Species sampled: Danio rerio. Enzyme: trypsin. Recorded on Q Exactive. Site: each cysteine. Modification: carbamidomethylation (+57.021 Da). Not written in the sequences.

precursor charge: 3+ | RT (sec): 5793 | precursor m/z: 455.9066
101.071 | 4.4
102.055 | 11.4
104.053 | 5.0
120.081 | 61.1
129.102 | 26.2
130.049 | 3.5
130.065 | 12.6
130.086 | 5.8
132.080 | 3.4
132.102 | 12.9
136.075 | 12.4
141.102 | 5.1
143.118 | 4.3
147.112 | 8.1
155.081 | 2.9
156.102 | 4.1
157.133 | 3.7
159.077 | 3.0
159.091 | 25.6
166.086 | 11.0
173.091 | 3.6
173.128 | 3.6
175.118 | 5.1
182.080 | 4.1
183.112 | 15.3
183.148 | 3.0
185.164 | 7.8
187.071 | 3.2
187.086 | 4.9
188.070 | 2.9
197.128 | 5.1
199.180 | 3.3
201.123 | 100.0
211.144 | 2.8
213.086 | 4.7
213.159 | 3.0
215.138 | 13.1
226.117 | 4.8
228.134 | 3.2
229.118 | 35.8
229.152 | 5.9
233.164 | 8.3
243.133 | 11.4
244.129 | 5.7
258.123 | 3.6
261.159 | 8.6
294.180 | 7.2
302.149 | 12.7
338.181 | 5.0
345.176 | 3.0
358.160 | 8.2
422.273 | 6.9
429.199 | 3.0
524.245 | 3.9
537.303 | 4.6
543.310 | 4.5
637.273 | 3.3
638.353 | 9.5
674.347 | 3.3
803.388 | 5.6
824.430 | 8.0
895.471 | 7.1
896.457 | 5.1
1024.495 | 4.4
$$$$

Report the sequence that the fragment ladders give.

The precursor has m/z 455.9066 and charge 3+, which gives a neutral mass of 1364.698 Da.

From a start of water plus a proton (19.018), the y ions read from the C-terminal end:
y1 147.112: +128.094 = K
y2 294.180: +147.068 = F
y3 422.273: +128.093 = K
y4 537.303: +115.030 = D
y5 638.353: +101.050 = T
y6 824.430: +186.077 = W
y7 895.471: +71.041 = A
y8 1024.495: +129.024 = E
From the last y ion to the whole peptide (MH+): 341.21 = a gap, not read here

So far the sequence reads [gap 341.21]EAWTDKFK, with masses in place of the unread parts.

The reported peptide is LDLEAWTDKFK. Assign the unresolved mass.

341.21: LDL, 341.195 by calculation
Peptide mass: 1364.698 Da (calculated).

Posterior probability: 0.99
Annotated peaks:
a2: 201.12
Imm-F: 120.08
b2: 229.12
y1-H2O: 129.10
Imm-W: 159.09
int(LE-CO): 215.14
Imm-E: 102.06
int(LE): 243.13
y5: 638.35
int(DLE): 358.16
y1: 147.11
y6: 824.43
y2: 294.18
y7: 895.47
y3: 422.27
y1-NH3: 130.09
int(DK): 244.13
y4: 537.30
y8: 1024.50
int(AW): 258.12
int(TDK): 345.18
int(DLEA): 429.20